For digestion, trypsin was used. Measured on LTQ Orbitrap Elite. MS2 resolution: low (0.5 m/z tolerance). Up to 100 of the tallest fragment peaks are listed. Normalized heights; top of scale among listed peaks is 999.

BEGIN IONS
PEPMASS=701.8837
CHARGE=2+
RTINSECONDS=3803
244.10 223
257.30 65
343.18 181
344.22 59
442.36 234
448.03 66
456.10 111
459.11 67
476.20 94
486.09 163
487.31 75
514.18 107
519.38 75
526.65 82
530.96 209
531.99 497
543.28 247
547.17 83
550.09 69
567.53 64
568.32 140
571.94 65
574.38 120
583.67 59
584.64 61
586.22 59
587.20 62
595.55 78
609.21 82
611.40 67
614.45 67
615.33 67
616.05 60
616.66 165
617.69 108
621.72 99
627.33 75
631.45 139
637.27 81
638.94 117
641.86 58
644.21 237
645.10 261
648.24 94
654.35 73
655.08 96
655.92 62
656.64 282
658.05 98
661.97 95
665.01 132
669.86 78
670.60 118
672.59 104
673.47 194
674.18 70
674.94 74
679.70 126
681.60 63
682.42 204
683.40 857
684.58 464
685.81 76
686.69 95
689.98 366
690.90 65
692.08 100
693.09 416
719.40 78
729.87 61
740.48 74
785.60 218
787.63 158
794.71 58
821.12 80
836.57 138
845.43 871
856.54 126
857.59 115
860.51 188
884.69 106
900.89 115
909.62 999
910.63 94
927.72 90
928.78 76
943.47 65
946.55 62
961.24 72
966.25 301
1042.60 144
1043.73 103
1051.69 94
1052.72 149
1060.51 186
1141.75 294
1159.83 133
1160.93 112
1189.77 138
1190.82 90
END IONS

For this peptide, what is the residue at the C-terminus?
Lysine (K)

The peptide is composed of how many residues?
13 residues in total.

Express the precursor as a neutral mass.
1401.753 Da, i.e. (m/z − 1.00728) × 2.

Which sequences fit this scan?
VNFDAAELTVVPK, 99%

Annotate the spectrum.
244.10 y2, 343.18 y3 or b3-18, 442.36 y4, 459.11 b4-17, 476.20 b4, 519.38 a5, 543.28 y5, 547.17 b5, 595.55 y11^2, 656.64 y6, 693.09 prec-18^2, 719.40 a7, 785.60 y7, 856.54 y8, 860.51 b8, 927.72 y9, 943.47 b9-18, 1042.60 y10, 1043.73 y10 13C, 1060.51 b10, 1189.77 y11, 1190.82 y11 13C

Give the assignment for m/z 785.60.
The identity of the m/z 785.60 peak is y7: the last 7 residues (ELTVVPK), charge 1+.